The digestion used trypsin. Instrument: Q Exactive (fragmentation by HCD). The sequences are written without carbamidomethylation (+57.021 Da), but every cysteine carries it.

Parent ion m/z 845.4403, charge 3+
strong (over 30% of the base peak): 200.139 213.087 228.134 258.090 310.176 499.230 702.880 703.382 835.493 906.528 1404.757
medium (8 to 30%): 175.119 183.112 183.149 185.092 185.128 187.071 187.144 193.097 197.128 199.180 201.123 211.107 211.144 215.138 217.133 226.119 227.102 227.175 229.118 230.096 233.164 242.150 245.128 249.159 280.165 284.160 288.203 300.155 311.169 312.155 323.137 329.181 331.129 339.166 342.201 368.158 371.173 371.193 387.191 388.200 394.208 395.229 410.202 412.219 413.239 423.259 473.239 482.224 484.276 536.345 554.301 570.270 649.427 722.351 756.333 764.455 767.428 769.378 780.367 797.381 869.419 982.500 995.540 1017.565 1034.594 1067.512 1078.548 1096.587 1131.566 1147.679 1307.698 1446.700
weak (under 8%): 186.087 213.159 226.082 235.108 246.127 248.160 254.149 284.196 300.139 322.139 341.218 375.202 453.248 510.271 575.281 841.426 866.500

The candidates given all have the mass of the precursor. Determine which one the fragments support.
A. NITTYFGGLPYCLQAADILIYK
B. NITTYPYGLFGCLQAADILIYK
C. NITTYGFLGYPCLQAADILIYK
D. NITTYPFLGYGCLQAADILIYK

Candidate C, NITTYGFLGYPCLQAADILIYK.

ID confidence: very strong, 99%
Identified fragments: a(2)+ 200.139, b(2)-NH3+ 211.107, b(2)+ 228.134, int(ADI) 300.155, y(2)+ 310.176, b(3)-H2O+ 311.169, b(3)-NH3+ 312.155, int(TYG) 322.139, b(3)+ 329.181, int(DIL) 342.201, int(YGF) 368.158, int(PCL) 371.173, int(AADI) 371.193, int(GFLG) 375.202, b(4)-H2O+ 412.219, int(ADIL) 413.239, y(3)+ 423.259, int(PCLQ) 499.230, y(4)+ 536.345, int(PCLQA) 570.270, b(5)-H2O+ 575.281, y(5)+ 649.427, y(12)++ 702.880, y(12)++ isotope 703.382, y(6)+ 764.455, b(7)+ 797.381, y(7)+ 835.493, y(8)+ 906.528, y(9)-NH3+ 1017.565, y(9)+ 1034.594, y(10)+ 1147.679, y(11)+ 1307.698, y(12)+ 1404.757